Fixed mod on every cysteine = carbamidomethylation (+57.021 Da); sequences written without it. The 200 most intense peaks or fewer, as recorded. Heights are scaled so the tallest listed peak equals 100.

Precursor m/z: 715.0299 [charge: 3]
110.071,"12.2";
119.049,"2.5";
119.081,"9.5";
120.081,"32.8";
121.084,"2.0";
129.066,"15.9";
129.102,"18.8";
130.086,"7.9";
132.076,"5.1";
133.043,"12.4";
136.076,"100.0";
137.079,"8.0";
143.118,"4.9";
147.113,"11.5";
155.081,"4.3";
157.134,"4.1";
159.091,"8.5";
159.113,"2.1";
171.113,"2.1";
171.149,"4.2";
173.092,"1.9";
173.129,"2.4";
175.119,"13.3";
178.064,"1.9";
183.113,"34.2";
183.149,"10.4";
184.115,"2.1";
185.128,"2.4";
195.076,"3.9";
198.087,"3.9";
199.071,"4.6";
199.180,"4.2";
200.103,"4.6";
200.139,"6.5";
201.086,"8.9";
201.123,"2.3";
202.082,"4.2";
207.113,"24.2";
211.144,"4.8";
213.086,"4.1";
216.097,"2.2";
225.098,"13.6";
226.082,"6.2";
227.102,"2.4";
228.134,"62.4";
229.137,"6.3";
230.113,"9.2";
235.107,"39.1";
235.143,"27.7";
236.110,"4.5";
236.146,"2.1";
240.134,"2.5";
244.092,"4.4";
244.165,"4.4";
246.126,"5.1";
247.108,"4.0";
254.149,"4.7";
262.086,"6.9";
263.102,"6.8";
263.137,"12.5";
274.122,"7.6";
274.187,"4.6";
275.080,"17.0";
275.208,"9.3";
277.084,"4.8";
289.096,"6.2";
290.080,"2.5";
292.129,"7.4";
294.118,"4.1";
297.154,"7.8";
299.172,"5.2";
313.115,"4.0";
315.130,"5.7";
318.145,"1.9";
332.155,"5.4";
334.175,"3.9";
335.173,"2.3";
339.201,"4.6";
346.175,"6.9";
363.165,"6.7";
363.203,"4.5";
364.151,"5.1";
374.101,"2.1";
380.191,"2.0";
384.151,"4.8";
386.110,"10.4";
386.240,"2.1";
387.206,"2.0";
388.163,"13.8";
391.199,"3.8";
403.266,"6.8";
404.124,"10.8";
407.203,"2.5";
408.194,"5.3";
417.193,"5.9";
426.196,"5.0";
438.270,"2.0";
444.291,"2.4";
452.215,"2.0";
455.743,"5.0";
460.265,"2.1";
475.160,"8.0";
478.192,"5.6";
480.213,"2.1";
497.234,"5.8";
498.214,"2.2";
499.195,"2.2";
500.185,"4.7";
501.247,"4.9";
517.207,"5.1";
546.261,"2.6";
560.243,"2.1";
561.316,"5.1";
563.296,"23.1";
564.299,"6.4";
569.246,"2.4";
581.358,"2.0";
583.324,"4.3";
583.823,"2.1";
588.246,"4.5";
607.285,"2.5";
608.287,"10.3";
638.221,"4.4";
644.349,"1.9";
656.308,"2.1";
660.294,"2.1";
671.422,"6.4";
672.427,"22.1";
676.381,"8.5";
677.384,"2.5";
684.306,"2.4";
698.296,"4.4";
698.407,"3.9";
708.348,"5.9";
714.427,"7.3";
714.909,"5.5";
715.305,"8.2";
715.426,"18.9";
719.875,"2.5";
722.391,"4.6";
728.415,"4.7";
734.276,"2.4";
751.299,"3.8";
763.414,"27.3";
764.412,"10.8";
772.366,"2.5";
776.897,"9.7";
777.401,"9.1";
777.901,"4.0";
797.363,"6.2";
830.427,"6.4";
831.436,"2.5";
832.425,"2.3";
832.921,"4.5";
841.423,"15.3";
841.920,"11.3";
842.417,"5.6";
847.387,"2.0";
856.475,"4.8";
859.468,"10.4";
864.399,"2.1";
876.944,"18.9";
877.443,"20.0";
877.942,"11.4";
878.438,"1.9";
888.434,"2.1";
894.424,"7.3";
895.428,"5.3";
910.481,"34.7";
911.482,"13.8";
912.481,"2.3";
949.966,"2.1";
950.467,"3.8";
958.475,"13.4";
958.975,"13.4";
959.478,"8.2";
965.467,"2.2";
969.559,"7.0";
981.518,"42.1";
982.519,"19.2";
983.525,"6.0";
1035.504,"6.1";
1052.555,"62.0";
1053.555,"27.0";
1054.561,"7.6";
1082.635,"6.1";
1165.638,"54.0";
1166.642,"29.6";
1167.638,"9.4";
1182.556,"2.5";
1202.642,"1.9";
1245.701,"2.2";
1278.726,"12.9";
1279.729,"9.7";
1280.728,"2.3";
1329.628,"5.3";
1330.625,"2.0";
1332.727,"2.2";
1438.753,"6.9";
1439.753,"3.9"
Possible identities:
1. GAVYAENCILAAFSICQKK, 99%
Chemical formula: C94H151N25O28S2
Error: +3.6 ppm
Matched intensity: 70%
Backbone bonds with an ion: 17 of 18
Organism: Homo sapiens
Precursor neutral mass: 2142.068 Da
Residues whose order the peaks leave open: G1-A2
What each peak is: y1 (147.113), y2 (275.208), y3 (403.266), y4 (563.296), y5 (676.381), y6 (763.414), y7 (910.481), y7++ (455.743), y8 (981.518), y9 (1052.555), y10 (1165.638), y10++ (583.324), y11 (1278.726), y12 (1438.753), y12++ (719.875), y13++ (776.897), y14++ (841.423), y15++ (876.944), y16++ (958.475), b2 (129.066), b3 (228.134), b4 (391.199), y1-H2O (129.102), y1-NH3 (130.086), y3-NH3 (386.240), y14-H2O++ (832.425), y16-NH3++ (949.966), a3 (200.139), a4 (363.203), int. AV-CO (143.118), int. LA-CO (157.134), int. AV (171.113), int. AE-CO (173.092), int. SI-CO (173.129), int. SI-H2O (183.113), int. LA (185.128), int. AE (201.086), int. SI (201.123), int. YA-CO (207.113), int. EN-CO (216.097), int. EN-H2O (226.082), int. YA (235.107), int. VY-CO (235.143), int. EN (244.092), int. CI-CO (246.126), int. VY (263.137), int. CI (274.122), int. NC (275.080), int. CQ (289.096), int. AEN (315.130), int. AVY (334.175), int. YAE (364.151), int. ENC-H2O (386.110), int. CIL (387.206), int. NCI (388.163), int. ENC (404.124), int. CQK (417.193), int. AENC (475.160), int. YAEN (478.192), int. ENCI (517.207), Imm-F (120.081), Imm-C(cam) (133.043), Imm-Y (136.076), Imm-F isotope (121.084), Imm-Y isotope (137.079), int. SI-H2O isotope (184.115), b3 isotope (229.137), int. YA isotope (236.110), int. VY-CO isotope (236.146), y4 isotope (564.299), y10++ isotope (583.823), y5 isotope (677.384), y6 isotope (764.412), y13++ isotope (777.401), y13++ 2nd isotope (777.901), y14-H2O++ isotope (832.921), y14++ isotope (841.920), y14++ 2nd isotope (842.417), y15++ isotope (877.443), y15++ 2nd isotope (877.942), y15++ 3rd isotope (878.438), y7 isotope (911.482), y7 2nd isotope (912.481), y16-NH3++ isotope (950.467), y16++ isotope (958.975), y16++ 2nd isotope (959.478), y8 isotope (982.519), y8 2nd isotope (983.525), y9 isotope (1053.555), y9 2nd isotope (1054.561), y10 isotope (1166.642), y10 2nd isotope (1167.638), y11 isotope (1279.729), y11 2nd isotope (1280.728), y12 isotope (1439.753)
Likely also present: CEPIQSVFFFSGDKYYR, charge 3, m/z 715.00; its peaks: y1 (175.119), b2 (290.080), y3 (501.247), b6 (715.305), y9 (1182.556), y10 (1329.628)

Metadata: Sample: Homo sapiens. The sample: material: urine; clinical group: healthy; extract: protein fraction (ultrafiltration retentate, digested); fraction: fraction 6; method: LC-MS/MS, Q Exactive. Fragmentation type: HCD.